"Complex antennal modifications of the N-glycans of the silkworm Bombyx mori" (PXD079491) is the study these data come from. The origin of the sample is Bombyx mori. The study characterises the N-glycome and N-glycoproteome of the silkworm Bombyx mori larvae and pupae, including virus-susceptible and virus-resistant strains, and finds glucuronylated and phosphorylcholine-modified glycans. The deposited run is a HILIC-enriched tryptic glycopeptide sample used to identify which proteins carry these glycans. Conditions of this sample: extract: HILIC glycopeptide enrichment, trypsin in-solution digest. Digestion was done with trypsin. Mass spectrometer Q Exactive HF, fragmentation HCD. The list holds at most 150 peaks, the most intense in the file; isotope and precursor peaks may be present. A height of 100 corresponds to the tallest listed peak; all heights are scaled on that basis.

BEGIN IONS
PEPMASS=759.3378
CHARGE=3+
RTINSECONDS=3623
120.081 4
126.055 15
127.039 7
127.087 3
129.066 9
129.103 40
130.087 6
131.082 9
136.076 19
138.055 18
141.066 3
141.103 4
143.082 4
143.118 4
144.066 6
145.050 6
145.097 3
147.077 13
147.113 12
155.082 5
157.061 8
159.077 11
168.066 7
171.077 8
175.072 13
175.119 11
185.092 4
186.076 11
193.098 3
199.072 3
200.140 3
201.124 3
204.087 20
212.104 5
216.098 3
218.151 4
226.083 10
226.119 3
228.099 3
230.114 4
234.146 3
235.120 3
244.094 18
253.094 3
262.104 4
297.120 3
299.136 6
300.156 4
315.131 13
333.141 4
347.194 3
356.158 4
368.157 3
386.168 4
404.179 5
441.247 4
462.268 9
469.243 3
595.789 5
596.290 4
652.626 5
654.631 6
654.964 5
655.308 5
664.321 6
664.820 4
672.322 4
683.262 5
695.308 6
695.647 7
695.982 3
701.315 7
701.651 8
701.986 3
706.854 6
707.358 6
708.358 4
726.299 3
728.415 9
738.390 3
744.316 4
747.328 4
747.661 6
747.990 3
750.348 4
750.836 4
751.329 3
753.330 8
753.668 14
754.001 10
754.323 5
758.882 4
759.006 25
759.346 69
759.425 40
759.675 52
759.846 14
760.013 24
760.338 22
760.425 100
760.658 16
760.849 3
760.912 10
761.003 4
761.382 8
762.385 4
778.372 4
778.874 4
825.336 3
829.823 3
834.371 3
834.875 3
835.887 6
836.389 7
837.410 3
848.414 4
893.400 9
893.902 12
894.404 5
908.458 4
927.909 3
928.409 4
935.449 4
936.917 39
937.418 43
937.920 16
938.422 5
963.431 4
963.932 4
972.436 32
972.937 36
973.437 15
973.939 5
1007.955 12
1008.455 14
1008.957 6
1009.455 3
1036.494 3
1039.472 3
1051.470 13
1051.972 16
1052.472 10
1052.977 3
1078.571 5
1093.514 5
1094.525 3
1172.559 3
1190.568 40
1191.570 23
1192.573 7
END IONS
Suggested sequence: SSSAASDDLDHPGTSSPSDISSR, 99%
Elemental formula: C89H142N28O42
Calculated monoisotopic mass: 2274.9836 Da
Bonds covered: 15 of 22
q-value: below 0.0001
Neutral mass: 2274.992 Da
Peaks accounted for: y1 = 175.119; y4 = 462.268; y7 = 761.382; y8 = 848.414; y9 = 935.449; y10 = 1036.494; y11 = 1093.514; y12 = 1190.568; y12++ = 595.789; y15++ = 778.372; y16++ = 835.887; y17++ = 893.400; y18++ = 936.917; y19++ = 972.436; y20++ = 1007.955; y21++ = 1051.470; y21+++ = 701.315; b2 = 175.072; b3 = 262.104; b4 = 333.141; b5 = 404.179; y12-H2O = 1172.559; y13-H2O++ = 655.308; y18-H2O++ = 927.909; y18-NH3++ = 928.409; y19-H2O++ = 963.431; b2-H2O = 157.061; b3-H2O = 244.094; b4-H2O = 315.131; b5-H2O = 386.168; a2 = 147.077; parent-H2O+++ = 753.330; parent-NH3+++ = 753.668; internal PG-CO = 127.087; internal SA-CO = 131.082; internal SA-H2O = 141.066; internal AA = 143.082; internal PG = 155.082; internal SA = 159.077; internal SP = 185.092; internal IS = 201.124; internal SAA-H2O = 212.104; internal SAA = 230.114; internal HP = 235.120; internal DH = 253.094; y12++ isotope = 596.290; y21+++ isotope = 701.651; y21+++ 2nd isotope = 701.986; parent-NH3+++ isotope = 754.001; y7 isotope = 762.385; y15++ isotope = 778.874; y16++ isotope = 836.389; y17++ isotope = 893.902; y17++ 2nd isotope = 894.404; y18++ isotope = 937.418; y18++ 2nd isotope = 937.920; y18++ 3rd isotope = 938.422; y19-H2O++ isotope = 963.932; y19++ isotope = 972.937; y19++ 2nd isotope = 973.437; y19++ 3rd isotope = 973.939; y20++ isotope = 1008.455; y20++ 2nd isotope = 1008.957; y20++ 3rd isotope = 1009.455; y21++ isotope = 1051.972; y21++ 2nd isotope = 1052.472; y21++ 3rd isotope = 1052.977; y11 isotope = 1094.525; y12 isotope = 1191.570; y12 2nd isotope = 1192.573